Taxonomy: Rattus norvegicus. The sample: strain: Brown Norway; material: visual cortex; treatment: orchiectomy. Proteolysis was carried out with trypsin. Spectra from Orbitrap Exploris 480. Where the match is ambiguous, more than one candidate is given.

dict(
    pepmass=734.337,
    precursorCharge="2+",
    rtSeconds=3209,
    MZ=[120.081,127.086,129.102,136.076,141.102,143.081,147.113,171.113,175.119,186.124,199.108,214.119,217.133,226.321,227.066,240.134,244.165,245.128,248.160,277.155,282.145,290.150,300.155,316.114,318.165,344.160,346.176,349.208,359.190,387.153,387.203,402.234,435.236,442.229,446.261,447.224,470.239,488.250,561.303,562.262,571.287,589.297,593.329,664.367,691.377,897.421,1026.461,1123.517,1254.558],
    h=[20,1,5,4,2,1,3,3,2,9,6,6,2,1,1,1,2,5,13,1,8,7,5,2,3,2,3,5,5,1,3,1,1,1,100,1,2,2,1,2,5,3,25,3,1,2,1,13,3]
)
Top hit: NVMPENSNFPYR, 99%
PTMs: none
Formula: C64H94N18O20S
Theoretical neutral mass: 1466.6612 Da
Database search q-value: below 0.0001
Species: Rattus norvegicus
Neutral mass: 1466.659 Da
Residues whose order the peaks leave open: N1-V2, N6-F9, P10-Y11
Fragment ions: 120.08: immonium F, 136.08: immonium Y, 175.12: y1, 186.12: a2, 214.12: b2, 435.24: y3, 562.26: y9++, 897.42: y7, 1026.46: y8, 1123.52: y9, 1254.56: y10